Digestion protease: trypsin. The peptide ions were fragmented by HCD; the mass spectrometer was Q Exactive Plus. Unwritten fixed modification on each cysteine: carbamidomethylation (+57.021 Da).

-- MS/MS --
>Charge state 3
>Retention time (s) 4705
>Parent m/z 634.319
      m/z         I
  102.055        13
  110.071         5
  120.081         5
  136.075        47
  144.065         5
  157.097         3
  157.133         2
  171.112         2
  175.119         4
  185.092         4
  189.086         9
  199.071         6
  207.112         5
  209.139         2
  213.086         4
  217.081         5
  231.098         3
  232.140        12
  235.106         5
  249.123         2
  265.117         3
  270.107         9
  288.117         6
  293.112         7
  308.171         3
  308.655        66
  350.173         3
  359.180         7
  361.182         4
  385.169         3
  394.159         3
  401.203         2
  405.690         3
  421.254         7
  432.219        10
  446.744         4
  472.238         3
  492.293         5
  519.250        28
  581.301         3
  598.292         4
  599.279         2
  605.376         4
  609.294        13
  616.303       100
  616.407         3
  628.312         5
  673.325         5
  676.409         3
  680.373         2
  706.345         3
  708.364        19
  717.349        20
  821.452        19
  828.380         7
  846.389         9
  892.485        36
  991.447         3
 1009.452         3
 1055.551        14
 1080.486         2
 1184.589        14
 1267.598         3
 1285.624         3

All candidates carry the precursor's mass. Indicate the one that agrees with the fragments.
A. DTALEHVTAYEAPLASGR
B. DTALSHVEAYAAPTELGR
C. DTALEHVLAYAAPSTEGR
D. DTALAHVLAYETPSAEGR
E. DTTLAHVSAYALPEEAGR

Selected: D, DTALAHVLAYETPSAEGR. The number of matched b and y ions is 5 for A, 5 for B, 10 for C, 24 for D and 4 for E.

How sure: 99%
Annotation:
immonium E	102.055
immonium H	110.071
immonium Y	136.075
int(PS-CO)	157.097
y1	175.119
int(PS)	185.092
a2	189.086
b2-H2O	199.071
int(AY-CO)	207.112
int(ET-H2O)	213.086
b2	217.081
int(ET)	231.098
y2	232.140
int(AY)	235.106
int(YE-CO)	265.117
b3-H2O	270.107
b3	288.117
int(YE)	293.112
int(AHV)	308.171
y6^2	308.655
y7-H2O^2	350.173
y7^2	359.180
y3	361.182
int(PSAE)	385.169
int(YET)	394.159
b4	401.203
int(LAHV)	421.254
y4	432.219
b9^2	446.744
b5	472.238
y5	519.250
a6	581.301
y6-H2O	598.292
y6-NH3	599.279
b6	609.294
y6	616.303
precursor-H2O^3	628.312
a7	680.373
y13-H2O^2	706.345
b7	708.364
y7	717.349
b8	821.452
y8-H2O	828.380
y8	846.389
b9	892.485
y9-H2O	991.447
y9	1009.452
b10	1055.551
y10	1080.486
b11	1184.589
b12	1285.624